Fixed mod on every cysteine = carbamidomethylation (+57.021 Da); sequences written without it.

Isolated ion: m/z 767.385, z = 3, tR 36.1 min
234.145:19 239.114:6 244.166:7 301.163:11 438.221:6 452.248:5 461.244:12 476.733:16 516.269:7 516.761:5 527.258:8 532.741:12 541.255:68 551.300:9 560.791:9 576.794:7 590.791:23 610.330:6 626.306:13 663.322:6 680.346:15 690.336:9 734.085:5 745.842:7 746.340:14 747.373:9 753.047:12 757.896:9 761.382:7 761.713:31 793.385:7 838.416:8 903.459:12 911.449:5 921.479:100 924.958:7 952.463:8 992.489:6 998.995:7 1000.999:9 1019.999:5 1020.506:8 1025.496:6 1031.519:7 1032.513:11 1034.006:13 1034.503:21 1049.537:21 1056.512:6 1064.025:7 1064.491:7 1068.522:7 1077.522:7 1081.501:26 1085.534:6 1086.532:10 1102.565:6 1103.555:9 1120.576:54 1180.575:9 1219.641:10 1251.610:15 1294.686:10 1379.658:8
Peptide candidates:
* [Carbamyl]-TRHLEGTNEVAQPSREFASK [almost certain]
Chemical formula: C96H154N32O34; Monoisotopic mass: 2299.1305 Da; Matched intensity: 79%; Cleavages seen: 13 of 19; Protein: E3 ubiquitin-protein ligase Topors (TOPORS, Q9NS56); Residues: 800-819; Protein's organism: Homo sapiens; Residues the ladder does not order: T1-R2, G6-T7, P13-E16, F17-A18
Matched peaks:
  234.15 y2 +SK
  452.25 y4 +FA
  921.48 y8
  461.24 y8++
  1049.54 y9 +Q
  1120.58 y10 +A
  560.79 y10++
  1219.64 y11 +V
  610.33 y11++
  301.16 b2 +[Carbamyl]-TR
  438.22 b3 +H
  551.30 b4 +L
  680.35 b5 +E
  838.42 b7 +GT
  952.46 b8 +N
  476.73 b8++
  1081.50 b9 +E
  541.26 b9++
  1180.58 b10 +V
  590.79 b10++
  1251.61 b11 +A
  626.31 b11++
  1379.66 b12 +Q
  690.34 b12++
  924.96 b16++
  1034.01 b18++ +FA
  1077.52 b19++ +S
  903.46 y8-H2O
  1031.52 y9-H2O
  1032.51 y9-NH3
  516.27 y9-H2O++
  516.76 y9-NH3++
  1102.57 y10-H2O
  1103.56 y10-NH3
  663.32 b5-NH3
  532.74 b9-NH3++
  1025.50 b18-NH3++
  1068.52 b19-H2O++
  761.38 prec-H2O+++
  761.71 prec-NH3+++
  1034.50 b18++ isotope

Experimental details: Organism: Homo sapiens. Sample conditions: strain: U2OS; treatment: untreated; time: 0 h; extract: His10-SUMO-2 conjugate purification (denaturing). Digestion of the proteins employed trypsin. Method used for fragmentation: HCD.